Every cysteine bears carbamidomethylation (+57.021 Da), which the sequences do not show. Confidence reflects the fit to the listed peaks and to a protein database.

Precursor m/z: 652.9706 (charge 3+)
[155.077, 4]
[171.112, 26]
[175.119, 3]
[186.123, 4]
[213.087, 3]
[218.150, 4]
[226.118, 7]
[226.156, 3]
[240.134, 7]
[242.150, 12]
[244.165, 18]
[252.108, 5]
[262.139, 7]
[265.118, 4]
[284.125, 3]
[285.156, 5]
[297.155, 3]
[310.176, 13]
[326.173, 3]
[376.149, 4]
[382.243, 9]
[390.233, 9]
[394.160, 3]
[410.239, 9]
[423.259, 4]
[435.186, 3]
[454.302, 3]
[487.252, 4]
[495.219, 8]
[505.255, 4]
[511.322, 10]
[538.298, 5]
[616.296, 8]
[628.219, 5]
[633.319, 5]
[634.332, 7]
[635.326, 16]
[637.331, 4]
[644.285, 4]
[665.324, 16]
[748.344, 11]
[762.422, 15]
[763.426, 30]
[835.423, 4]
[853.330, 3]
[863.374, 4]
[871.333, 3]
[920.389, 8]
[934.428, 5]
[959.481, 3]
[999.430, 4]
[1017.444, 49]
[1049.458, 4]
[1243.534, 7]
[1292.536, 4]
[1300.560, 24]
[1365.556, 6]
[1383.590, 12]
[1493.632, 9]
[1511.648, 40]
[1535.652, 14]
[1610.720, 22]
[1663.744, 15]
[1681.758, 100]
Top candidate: no peptide assigned
Measured neutral mass: 1955.890 Da

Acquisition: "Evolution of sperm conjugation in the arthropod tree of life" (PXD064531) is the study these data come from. Sample details: organism: Cuerna striata; material: spermatostyles (pooled from several males); extract: SDS-PAGE gel slice, in-gel tryptic digest; fraction: gel slice 3. The sample was digested using trypsin. What were the spectra measured on? Orbitrap Fusion Lumos.